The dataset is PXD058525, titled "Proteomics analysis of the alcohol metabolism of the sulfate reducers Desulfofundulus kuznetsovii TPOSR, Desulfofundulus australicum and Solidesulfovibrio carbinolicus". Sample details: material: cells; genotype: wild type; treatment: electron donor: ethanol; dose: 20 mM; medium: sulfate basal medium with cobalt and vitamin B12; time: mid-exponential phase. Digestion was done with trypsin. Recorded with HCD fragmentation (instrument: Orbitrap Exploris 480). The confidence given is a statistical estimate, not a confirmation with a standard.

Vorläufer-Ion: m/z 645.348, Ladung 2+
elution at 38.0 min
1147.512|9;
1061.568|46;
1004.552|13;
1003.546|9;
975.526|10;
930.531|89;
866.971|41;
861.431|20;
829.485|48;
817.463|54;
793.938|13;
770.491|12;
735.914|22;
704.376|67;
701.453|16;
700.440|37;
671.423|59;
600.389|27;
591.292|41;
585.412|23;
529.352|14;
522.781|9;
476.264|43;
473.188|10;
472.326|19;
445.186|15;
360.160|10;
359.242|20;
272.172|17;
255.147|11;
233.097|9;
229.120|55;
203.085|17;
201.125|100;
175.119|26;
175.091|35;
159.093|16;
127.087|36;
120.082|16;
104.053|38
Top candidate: DLMTEDLIALR, 0.99
Elemental formula: C55H96N14O19S
Cleavages seen: 8 of 10
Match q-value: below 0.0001
Measured neutral mass: 1288.681 Da
Marked peaks:
175.119,y1
359.242,y3
472.326,y4
585.412,y5
700.440,y6
829.485,y7
930.531,y8
1061.568,y9
229.120,b2
360.160,b3
522.781,y9-NH3 2+
201.125,a2
233.097,int(MT)
104.053,imm(M)
Probable second peptide in the scan: AMFDERGWATVAALQLR (3+, m/z 645.67): b2 203.085, y4 529.352, y5 600.389, y6 671.423, y7 770.491